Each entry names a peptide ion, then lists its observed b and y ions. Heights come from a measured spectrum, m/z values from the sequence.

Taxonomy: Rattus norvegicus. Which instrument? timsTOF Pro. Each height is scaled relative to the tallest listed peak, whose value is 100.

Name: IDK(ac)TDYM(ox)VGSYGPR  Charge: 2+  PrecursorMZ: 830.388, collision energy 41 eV
> 229.118,15 (b2)
> 272.172,18 (y2)
> 329.193,44 (y3)
> 399.224,45 (b3)
> 492.257,33 (y4)
> 500.271,26 (b4)
> 579.289,25 (y5)
> 615.298,14 (b5)
> 636.310,100 (y6)
> 735.378,45 (y7)
> 778.362,15 (b6)
> 882.414,32 (y8)
> 925.397,12 (b7)
> 1024.466,5 (b8)
> 1045.477,26 (y9)
> 1081.487,5 (b9)
> 1160.504,32 (y10)
> 1168.519,7 (b10)
> 1261.552,27 (y11)
> 1331.582,8 (b11)
> 1431.657,5 (y12)
> 1546.684,4 (y13)

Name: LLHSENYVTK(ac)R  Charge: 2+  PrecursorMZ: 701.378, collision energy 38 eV
> 345.224,64 (y2)
> 364.234,83 (b3)
> 446.272,62 (y3)
> 545.341,26 (y4)
> 580.309,35 (b5)
> 708.404,100 (y5)
> 822.447,49 (y6)
> 857.415,39 (b7)
> 951.489,10 (y7)
> 956.484,47 (b8)
> 1038.521,67 (y8)
> 1175.580,53 (y9)

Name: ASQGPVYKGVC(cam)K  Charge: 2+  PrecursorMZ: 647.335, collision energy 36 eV
> 307.143,32 (y2)
> 463.233,100 (y4)
> 591.328,63 (y5)
> 754.392,76 (y6)
> 853.460,38 (y7)
> 950.513,92 (y8)
> 987.526,52 (b10)
> 1007.534,13 (y9)
> 1147.556,31 (b11)